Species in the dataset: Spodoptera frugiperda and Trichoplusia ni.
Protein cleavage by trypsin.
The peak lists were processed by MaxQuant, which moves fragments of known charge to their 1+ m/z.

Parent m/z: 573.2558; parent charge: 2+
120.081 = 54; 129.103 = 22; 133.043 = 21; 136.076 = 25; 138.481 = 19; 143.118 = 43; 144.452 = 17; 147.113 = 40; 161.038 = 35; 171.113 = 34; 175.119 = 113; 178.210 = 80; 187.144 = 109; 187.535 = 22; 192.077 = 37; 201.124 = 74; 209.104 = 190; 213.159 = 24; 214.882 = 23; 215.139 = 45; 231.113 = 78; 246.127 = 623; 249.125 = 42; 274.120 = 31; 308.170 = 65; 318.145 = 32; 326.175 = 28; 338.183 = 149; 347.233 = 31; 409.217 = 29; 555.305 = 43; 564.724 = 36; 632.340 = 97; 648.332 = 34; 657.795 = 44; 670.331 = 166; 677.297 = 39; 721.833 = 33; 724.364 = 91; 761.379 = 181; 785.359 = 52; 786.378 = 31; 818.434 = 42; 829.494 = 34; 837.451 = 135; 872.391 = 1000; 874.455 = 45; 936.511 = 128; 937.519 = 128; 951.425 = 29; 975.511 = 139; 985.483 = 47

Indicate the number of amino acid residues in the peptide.
It contains 9 residues.

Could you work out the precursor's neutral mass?
In daltons, 1144.497, from (m/z − 1.00728) × 2.

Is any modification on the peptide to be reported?
Yes, modified as follows: carbamidomethylation on C1.

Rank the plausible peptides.
C[Carbamidomethyl]ISDNFYAR, probability 0.98

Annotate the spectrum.
175.119 y1 | 409.217 y3 | 670.331 y5 | 785.359 y6 | 872.391 y7 | 985.483 y8 | 274.120 b2 | 133.043 a1 | 246.127 a2 | 201.124 int(IS) | 120.081 imm F | 136.076 imm Y

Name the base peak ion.
That's y7 at m/z 872.391, in other words the last 7 residues (SDNFYAR), charge 1+.

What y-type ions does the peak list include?
y1, y3, y5, y6, y7 and y8.